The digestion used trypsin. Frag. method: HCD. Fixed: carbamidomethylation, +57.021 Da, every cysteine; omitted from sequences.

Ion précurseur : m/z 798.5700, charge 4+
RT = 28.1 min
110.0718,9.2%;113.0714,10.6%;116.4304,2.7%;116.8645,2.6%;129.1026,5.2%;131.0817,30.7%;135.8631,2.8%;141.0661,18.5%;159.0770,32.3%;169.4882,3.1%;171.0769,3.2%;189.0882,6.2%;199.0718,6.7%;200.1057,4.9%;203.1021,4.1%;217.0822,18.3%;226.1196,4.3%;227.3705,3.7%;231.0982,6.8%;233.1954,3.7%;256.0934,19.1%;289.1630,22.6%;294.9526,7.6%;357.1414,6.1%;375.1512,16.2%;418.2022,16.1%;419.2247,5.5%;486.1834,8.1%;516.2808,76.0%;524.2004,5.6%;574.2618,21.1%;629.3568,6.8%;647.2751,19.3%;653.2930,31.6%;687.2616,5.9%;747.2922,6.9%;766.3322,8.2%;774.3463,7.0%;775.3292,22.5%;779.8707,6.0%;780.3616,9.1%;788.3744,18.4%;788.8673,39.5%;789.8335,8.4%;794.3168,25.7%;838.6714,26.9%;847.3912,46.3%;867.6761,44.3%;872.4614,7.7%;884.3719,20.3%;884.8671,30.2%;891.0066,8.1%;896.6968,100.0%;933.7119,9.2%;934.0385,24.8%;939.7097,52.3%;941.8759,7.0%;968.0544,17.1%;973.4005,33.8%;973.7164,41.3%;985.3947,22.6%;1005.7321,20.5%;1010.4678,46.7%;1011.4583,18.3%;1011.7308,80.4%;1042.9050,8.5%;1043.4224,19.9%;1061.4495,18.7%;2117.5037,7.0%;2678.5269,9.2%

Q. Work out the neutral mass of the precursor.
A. A neutral mass of 3190.251 Da follows from (m/z − 1.00728) × 4.

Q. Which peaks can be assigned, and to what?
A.
289.1630 y2+ +NR
418.2022 y3+ +E
647.2751 y5+ +ND
847.3912 y7+ +SI
1010.4678 y8+ +Y
574.2618 y9++ +H
653.2930 y11++ +TG
775.3292 y13++ +ED
884.3719 y15++ +SM
941.8759 y16++ +D
985.3947 y17++ +S
1042.9050 y18++ +D
838.6714 y22+++
867.6761 y23+++ +S
896.6968 y24+++ +S
939.7097 y25+++ +E
973.4005 y26+++ +T
1011.7308 y27+++ +D
159.0770 b2+ +GT
375.1512 b4+ +DT
766.3322 y13-H2O++
141.0661 b2-H2O+
256.0934 b3-H2O+
357.1414 b4-H2O+
486.1834 b5-H2O+
747.2922 b15-H2O++
131.0817 a2+
794.3168 precursor-NH3++++
189.0882 TD-CO internal
199.0718 TD-H2O internal
203.1021 TE-CO internal
217.0822 TD internal
231.0982 TE internal
110.0718 immonium H
884.8671 y15++ 13C

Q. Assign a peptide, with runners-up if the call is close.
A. {"GTDTESSGEDKDSDSMEDTGHYSINDENR": "99%"}

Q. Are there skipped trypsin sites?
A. Missed cleavages: 1; C-terminal to K11.

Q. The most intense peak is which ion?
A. At m/z 896.6968: y24+++, corresponding to the last 24 residues (SSGEDKDSDSMEDTGHYSINDENR), charge 3+.

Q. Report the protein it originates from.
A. DDB1- and CUL4-associated factor 8 (DCAF8, Q5TAQ9), residues 66 to 94.

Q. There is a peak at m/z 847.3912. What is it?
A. You are looking at y7+ at m/z 847.3912, which corresponds to the last 7 residues (SINDENR), charge 1+.